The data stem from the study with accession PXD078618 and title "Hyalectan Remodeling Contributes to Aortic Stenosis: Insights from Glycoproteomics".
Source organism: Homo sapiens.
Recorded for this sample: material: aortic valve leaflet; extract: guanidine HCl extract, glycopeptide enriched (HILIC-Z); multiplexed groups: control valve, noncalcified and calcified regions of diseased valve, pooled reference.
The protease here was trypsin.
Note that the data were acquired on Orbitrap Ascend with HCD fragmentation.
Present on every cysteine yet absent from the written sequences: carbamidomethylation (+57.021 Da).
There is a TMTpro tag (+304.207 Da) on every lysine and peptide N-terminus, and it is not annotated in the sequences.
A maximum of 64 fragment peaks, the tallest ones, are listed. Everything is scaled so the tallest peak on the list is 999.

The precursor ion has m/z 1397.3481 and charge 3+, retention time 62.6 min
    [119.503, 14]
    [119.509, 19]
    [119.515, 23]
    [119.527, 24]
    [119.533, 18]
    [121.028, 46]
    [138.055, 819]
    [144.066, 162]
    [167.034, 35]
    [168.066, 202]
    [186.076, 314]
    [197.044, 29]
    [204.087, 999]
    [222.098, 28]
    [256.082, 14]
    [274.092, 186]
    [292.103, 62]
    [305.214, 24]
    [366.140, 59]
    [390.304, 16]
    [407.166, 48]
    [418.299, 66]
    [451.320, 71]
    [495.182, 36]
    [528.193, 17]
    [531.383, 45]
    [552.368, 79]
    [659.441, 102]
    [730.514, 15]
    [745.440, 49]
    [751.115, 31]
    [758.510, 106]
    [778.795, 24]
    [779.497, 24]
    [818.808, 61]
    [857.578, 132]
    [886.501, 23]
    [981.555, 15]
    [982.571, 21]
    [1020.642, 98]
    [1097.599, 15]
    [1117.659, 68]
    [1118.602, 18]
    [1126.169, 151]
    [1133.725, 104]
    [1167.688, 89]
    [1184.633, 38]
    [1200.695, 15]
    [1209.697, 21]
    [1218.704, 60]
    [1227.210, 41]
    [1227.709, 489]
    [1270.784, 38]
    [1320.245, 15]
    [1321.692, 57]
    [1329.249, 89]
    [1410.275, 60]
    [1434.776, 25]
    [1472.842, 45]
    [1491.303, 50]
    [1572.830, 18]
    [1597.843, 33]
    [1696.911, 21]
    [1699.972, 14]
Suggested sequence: not identified